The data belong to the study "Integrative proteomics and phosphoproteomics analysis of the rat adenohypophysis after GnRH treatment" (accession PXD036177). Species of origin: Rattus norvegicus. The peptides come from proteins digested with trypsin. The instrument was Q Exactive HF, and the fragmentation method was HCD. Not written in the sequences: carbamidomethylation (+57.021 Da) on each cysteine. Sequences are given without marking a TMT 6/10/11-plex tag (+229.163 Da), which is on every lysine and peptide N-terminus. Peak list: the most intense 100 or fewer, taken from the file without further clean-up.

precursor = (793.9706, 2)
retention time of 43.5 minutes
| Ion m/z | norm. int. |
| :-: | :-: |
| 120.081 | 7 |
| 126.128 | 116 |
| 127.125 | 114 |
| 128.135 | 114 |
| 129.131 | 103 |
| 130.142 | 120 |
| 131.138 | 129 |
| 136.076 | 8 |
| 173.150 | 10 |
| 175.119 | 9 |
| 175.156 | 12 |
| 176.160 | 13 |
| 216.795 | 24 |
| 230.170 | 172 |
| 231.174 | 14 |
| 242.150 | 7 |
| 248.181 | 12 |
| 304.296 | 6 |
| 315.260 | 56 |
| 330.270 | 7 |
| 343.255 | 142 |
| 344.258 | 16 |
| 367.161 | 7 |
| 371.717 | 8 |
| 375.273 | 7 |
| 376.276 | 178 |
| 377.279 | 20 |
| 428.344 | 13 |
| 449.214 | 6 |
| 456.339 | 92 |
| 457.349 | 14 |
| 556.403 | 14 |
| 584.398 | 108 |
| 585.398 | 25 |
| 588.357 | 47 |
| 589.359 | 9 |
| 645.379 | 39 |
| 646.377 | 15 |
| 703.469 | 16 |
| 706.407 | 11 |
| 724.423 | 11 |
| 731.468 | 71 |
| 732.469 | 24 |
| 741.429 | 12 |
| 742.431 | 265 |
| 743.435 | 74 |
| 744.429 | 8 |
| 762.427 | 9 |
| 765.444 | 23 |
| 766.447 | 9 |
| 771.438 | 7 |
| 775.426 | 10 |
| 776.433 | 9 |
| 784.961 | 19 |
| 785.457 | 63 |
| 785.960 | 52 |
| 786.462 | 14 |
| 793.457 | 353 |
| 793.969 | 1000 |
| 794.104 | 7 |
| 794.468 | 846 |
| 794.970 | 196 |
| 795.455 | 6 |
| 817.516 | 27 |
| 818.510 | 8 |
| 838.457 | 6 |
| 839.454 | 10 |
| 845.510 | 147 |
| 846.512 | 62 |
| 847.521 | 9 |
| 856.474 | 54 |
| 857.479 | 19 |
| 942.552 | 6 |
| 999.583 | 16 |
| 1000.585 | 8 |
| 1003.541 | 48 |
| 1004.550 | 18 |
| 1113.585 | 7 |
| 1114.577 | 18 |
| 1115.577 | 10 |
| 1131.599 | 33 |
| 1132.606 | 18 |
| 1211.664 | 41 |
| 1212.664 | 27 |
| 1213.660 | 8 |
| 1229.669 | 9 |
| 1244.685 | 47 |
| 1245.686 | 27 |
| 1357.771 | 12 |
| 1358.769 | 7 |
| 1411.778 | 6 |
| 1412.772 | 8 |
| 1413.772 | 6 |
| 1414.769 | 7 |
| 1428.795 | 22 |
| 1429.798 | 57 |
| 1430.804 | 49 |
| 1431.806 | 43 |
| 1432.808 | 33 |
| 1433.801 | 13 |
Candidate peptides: {"IIQFNPGPDK": "99%"}
PTMs: only the fixed ones
Error: +2.1 ppm
Bonds covered: 8 of 9
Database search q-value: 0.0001
Matched peaks: y1 at 376.276, y3 at 588.357, y4 at 645.379, y5 at 742.431, y5^2 at 371.717, y6 at 856.474, y7 at 1003.541, y8 at 1131.599, y9 at 1244.685, b1 at 343.255, b2 at 456.339, b3 at 584.398, b4 at 731.468, b5 at 845.510, b7 at 999.583, b9 at 1211.664, y5-H2O at 724.423, y6-H2O at 838.457, y6-NH3 at 839.454, y8-H2O at 1113.585, y8-NH3 at 1114.577, a1 at 315.260, a2 at 428.344, a3 at 556.403, a4 at 703.469, a5 at 817.516, precursor-H2O^2 at 784.961, precursor-NH3^2 at 785.457, precursor^2 at 793.969, internal IQ at 242.150, internal PGPD at 367.161, Imm-F at 120.081, tag ion at 230.170, reporter at 126.128, reporter at 127.125, reporter at 128.135, reporter at 129.131, reporter at 130.142, reporter at 131.138, tag ion+i at 231.174, b1+i at 344.258, y1+i at 377.279, b3+i at 585.398, y3+i at 589.359, y4+i at 646.377, b4+i at 732.469, y5+i at 743.435, precursor-NH3^2+i at 785.960, precursor-NH3^2+2i at 786.462, precursor^2+i at 794.468, precursor^2+2i at 794.970, b5+i at 846.512, b5+2i at 847.521, y6+i at 857.479, b7+i at 1000.585, y7+i at 1004.550, y8-NH3+i at 1115.577, y8+i at 1132.606, b9+i at 1212.664, b9+2i at 1213.660, y9+i at 1245.686